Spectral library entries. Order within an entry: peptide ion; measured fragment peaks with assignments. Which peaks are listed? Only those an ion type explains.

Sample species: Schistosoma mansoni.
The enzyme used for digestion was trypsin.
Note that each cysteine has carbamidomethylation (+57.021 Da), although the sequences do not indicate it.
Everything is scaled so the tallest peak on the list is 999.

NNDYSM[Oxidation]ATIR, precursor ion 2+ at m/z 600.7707
86.10: 999 = L/I immonium
87.06: 190 = a1
88.04: 132 = D immonium
112.09: 99 = R-NH3 immonium
136.08: 564 = Y immonium
175.12: 587 = y1
212.07: 130 = b2-NH3
229.09: 120 = b2
288.20: 70 = y2
327.09: 58 = b3-NH3
344.12: 58 = b3
389.25: 63 = y3
460.29: 126 = y4
543.32: 109 = y5-CH4SO
630.36: 275 = y6-CH4SO
694.35: 153 = y6
793.42: 211 = y7-CH4SO
857.41: 95 = y7
908.45: 134 = y8-CH4SO
Match confidence: 0.99